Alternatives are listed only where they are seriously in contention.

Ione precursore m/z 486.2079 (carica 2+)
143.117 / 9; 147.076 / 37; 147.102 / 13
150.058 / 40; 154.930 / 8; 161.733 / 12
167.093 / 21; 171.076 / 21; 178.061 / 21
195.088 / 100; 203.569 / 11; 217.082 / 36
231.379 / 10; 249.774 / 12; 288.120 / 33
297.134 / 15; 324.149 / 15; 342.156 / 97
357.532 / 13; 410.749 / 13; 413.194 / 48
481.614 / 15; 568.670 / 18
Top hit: GHFAFFDM (highly likely)
Formula: C47H58N10O11S; Theoretical neutral mass: 970.4007 Da; Precursor error: +0.5 ppm; Bonds covered: 4 of 7; Protein match: Aspartate aminotransferase (MMYC01_201510, A0A175WEB7); Position in protein: 228-235; Taxon: Madurella mycetomatis; Precursor neutral mass: 970.401 Da; Cleavage: one end was not made by the enzyme; Order not fixed by the main ion series: G1-H2, F5-D7
Peak labels:
143.117 / 9 none; 147.076 / 37 none; 147.102 / 13 none
150.058 / 40 y1; 154.930 / 8 none; 161.733 / 12 none
167.093 / 21 a2; 171.076 / 21 none; 178.061 / 21 none
195.088 / 100 b2; 203.569 / 11 none; 217.082 / 36 none
231.379 / 10 none; 249.774 / 12 none; 288.120 / 33 none
297.134 / 15 none; 324.149 / 15 b3-H2O; 342.156 / 97 b3
357.532 / 13 none; 410.749 / 13 none; 413.194 / 48 b4
481.614 / 15 none; 568.670 / 18 none

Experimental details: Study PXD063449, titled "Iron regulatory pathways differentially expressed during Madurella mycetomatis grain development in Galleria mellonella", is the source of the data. Species of origin: Madurella mycetomatis. Recorded for this sample: strain: MM55; material: mycelia; treatment: iron limitation; time: 7 days; medium: iron-deplete yeast nitrogen base with glucose and glutamine, pH 6.5; extract: SDS lysate, FASP tryptic digest. Enzyme: trypsin. Fragment spectra were generated by HCD and measured on Q Exactive.